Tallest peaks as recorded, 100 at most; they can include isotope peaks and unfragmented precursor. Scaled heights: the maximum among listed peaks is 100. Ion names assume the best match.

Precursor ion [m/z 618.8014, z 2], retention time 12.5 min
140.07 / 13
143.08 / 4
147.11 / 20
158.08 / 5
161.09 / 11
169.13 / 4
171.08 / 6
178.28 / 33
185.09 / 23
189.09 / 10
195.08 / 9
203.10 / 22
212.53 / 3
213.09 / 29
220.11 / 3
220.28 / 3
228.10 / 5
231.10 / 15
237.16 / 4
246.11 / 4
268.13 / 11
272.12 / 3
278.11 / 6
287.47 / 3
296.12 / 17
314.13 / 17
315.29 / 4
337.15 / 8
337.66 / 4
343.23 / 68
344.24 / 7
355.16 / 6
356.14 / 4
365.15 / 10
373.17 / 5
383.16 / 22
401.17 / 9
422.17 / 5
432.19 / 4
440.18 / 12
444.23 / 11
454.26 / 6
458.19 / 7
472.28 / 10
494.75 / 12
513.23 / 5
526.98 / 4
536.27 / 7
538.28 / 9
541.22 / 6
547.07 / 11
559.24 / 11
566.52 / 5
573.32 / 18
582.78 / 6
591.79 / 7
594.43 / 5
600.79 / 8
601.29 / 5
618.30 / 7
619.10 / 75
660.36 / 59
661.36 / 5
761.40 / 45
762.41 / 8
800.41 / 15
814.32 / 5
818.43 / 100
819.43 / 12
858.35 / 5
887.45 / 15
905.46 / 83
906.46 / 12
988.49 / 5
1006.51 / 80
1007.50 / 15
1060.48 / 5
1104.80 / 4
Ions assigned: y1 +K (147.11); y3 +PV (343.23); y4 +E (472.28); y5 +T (573.32); y6 +S (660.36); y7 +T (761.40); y8 +G (818.43); y9 +S (905.46); y10 +T (1006.51); b2 +ET (231.10); y4-H2O (454.26); y8-H2O (800.41); y9-H2O (887.45); y9-H2O^2 (444.23); y10-H2O (988.49); y10-H2O^2 (494.75); b2-H2O (213.09); b3-H2O (314.13); b4-H2O (401.17); b5-H2O (458.19); b6-H2O (559.24); a2 (203.10); internal TS-CO (161.09); internal TS-H2O (171.08); internal TS (189.09); internal TSG-H2O (228.10); internal TSG (246.11); y3 isotope (344.24); y6 isotope (661.36); y7 isotope (762.41); y8 isotope (819.43); y9 isotope (906.46); y10 isotope (1007.50)
Ranked matches:
  ETTSGTSTEPVK (prob. 99%)
Formula: C50H85N13O23; Monoisotopic mass: 1235.5881 Da; Error: +0.1 ppm; Explained intensity: 65%; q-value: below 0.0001; Measured neutral mass: 1235.588 Da

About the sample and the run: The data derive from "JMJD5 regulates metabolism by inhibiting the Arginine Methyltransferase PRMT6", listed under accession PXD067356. Species listed for the study: Homo sapiens and Mus musculus. Experimental condition: genotype: JMJD5 wild type. Proteolysis was carried out with trypsin. The spectra come from Orbitrap Fusion Lumos, and fragmentation was by HCD.